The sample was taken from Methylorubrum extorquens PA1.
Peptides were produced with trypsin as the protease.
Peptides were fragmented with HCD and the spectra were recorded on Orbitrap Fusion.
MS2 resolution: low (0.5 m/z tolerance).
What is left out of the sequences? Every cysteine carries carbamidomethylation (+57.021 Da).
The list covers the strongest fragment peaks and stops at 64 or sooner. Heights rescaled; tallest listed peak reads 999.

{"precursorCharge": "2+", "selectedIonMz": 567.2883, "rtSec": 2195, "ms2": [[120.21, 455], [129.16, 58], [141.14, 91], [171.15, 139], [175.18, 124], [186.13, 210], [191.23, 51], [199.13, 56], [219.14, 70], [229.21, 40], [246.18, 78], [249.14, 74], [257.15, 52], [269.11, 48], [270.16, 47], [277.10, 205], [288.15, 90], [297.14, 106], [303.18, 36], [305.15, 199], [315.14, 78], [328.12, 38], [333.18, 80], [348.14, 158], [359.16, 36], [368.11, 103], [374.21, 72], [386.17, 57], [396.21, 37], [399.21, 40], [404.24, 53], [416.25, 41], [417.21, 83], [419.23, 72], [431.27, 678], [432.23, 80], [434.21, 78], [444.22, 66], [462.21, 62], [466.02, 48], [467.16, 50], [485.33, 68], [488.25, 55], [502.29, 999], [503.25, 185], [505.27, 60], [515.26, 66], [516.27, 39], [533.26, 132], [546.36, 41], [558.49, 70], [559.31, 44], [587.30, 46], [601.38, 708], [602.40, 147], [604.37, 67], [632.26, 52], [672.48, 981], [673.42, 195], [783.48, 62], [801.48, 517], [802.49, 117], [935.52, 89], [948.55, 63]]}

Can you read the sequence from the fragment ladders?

The neutral mass calculated from the precursor m/z 567.2883 and charge 2+ is 1132.562 Da.

Reading the y ions from the C-terminus, with water plus a proton (19.018) as the start:
y1 175.18: +156.16 = R
y2 246.18: +71.00 = A
y3 374.21: +128.03 = K/Q
y4 431.27: +57.06 = G
y5 502.29: +71.02 = A
y6 601.38: +99.09 = V
y7 672.48: +71.10 = A
y8 801.48: +129.00 = E
y9 948.55: +147.07 = F
Last y ion to MH+: 185.02 = maybe A + N, or G + K/Q; order not shown

b ladder as read from the N-terminus, with a proton (1.007) as the base:
b ion 186.13: +185.12 = maybe A + N, or G + K/Q; order not shown
b ion 333.18: +147.05 = F
b ion 462.21: +129.03 = E
b ion 533.26: +71.05 = A
b ion 632.26: +99.00 = V

Partial sequence: [185.12]FEAVAG(K/Q)AR.

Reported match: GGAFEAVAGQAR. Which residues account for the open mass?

185.12 = GGA (calculated 185.080)
The peptide's calculated mass is 1132.563 Da.

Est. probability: 98%
Explained peaks: 502.29 [y5], 672.48 [y7], 601.38 [y6], 431.27 [y4], 801.48 [y8], 120.21 [imm. F], 186.13 [b3], 305.15 [a4], 673.42 [y7 isotope], 503.25 [y5 isotope], 602.40 [y6 isotope], 533.26 [b6], 175.18 [y1], 802.49 [y8 isotope], 333.18 [b4], 432.23 [y4 isotope], 246.18 [y2], 315.14 [b4-H2O], 434.21 [a5], 374.21 [y3], 485.33 [y5-NH3], 604.37 [a7], 444.22 [b5-H2O], 515.26 [b6-H2O], 948.55 [y9], 462.21 [b5], 783.48 [y8-H2O], 505.27 [a6], 632.26 [b7], 229.21 [y2-NH3]